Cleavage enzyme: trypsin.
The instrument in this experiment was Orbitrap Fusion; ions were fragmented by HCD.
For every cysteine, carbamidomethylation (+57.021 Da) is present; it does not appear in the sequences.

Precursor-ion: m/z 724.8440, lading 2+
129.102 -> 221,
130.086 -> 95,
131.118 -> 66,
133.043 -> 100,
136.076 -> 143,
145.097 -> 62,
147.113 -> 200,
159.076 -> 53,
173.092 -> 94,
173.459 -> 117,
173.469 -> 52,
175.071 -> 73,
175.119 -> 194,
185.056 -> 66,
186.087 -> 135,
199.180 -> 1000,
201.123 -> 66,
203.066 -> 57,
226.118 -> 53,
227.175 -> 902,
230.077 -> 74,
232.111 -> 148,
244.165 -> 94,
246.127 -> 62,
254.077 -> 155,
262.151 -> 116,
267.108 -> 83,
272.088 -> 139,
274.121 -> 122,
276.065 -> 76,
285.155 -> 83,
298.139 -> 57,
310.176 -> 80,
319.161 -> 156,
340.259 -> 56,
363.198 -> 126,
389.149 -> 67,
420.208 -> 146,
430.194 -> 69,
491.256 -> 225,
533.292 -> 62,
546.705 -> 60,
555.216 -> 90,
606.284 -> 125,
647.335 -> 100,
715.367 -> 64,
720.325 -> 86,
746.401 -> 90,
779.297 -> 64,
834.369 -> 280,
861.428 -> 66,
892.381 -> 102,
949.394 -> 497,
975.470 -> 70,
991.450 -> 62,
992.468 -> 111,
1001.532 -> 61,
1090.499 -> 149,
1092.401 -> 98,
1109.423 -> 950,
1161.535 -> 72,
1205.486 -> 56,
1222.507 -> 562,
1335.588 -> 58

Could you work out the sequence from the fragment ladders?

Precursor m/z 724.8440 at 2+ works out to 1447.673 Da neutral mass.

y ladder, starting at 19.018 for water plus a proton, read from the C-terminus:
y1 175.119: +156.101 = R
y2 262.151: +87.032 = S
y3 363.198: +101.047 = T
y4 491.256: +128.058 = Q
y5 606.284: +115.028 = D
y6 720.325: +114.041 = N
y7 834.369: +114.044 = N
y8 949.394: +115.025 = D
y9 1109.423: +160.029 = C(+57.02)
y10 1222.507: +113.084 = L/I
y11 1335.588: +113.081 = L/I
The gap from the last y ion to the whole peptide (MH+) is 113.09, which corresponds to L/I

The b series is read from the N-terminus and starts from a proton (1.007):
b2 227.175: +226.168 = a gap consistent with L/I + L/I
b3 340.259: +113.084 = L/I

The matching peptide is ILICDNNDQTSR; 1447.673 Da is its calculated mass. Telling L from I takes more than these masses.

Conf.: very strong
Fragment assignments: 175.119 y1 +R; 262.151 y2 +S; 363.198 y3 +T; 491.256 y4 +Q; 606.284 y5 +D; 720.325 y6 +N; 834.369 y7 +N; 949.394 y8 +D; 1109.423 y9 +C; 555.216 y9^2; 1222.507 y10 +I; 1335.588 y11 +L; 227.175 b2 +IL; 340.259 b3 +I; 1092.401 y9-NH3; 546.705 y9-NH3^2; 1205.486 y10-NH3; 199.180 a2; 230.077 internal-DN; 246.127 internal-IC-CO; 274.121 internal-IC; 276.065 internal-CD; 389.149 internal-ICD; 133.043 C(cam) immonium